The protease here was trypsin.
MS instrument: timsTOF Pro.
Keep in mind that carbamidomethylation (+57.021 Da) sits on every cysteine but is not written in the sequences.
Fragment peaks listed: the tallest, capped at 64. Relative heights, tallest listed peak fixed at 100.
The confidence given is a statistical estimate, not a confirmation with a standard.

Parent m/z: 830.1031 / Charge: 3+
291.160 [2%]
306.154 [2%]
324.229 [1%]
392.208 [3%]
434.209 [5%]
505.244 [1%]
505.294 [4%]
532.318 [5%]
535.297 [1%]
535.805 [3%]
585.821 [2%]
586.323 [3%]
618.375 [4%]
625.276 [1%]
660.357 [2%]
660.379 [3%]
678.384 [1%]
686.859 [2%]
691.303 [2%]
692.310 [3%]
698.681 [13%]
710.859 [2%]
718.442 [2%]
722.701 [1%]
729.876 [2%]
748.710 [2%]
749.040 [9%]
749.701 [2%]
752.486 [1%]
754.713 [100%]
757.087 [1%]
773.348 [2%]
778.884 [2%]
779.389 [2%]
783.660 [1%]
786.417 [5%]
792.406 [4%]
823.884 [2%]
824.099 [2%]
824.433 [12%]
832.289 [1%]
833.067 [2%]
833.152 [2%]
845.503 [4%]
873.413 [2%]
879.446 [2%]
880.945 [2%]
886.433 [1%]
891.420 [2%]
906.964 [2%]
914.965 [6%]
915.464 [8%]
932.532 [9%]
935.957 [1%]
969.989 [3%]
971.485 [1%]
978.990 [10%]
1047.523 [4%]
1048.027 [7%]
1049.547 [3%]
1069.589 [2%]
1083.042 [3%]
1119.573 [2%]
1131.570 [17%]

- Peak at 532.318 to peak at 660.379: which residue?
  The observed gap, 128.061, agrees with the residue mass of glutamine (Q), 128.059.

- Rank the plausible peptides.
  LIPAHQAADLSSNTHSQVLLTGSK, secure

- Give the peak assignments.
  291.160 → y_3
306.154 → int. PAH
324.229 → b_3
392.208 → y_4
434.209 → int. PAHQ
505.244 → int. PAHQA
505.294 → y_5
532.318 → b_5
535.297 → y_10^2
585.821 → y_11^2
586.323 → y_11^2 iso1
618.375 → y_6
660.379 → b_6
729.876 → y_14^2
754.713 → y_22^3
778.884 → b_15^2
779.389 → b_15^2 iso1
786.417 → y_15^2
792.406 → y_23^3
824.099 → prec-H2O^3
824.433 → prec-NH3^3
845.503 → y_8
879.446 → y_17^2
886.433 → b_17^2
914.965 → y_18^2
915.464 → y_18^2 iso1
932.532 → y_9
935.957 → b_18^2
969.989 → y_19-H2O^2
978.990 → y_19^2
1047.523 → y_20^2
1048.027 → y_20^2 iso1
1069.589 → y_10
1083.042 → y_21^2
1119.573 → b_22-NH3^2
1131.570 → y_22^2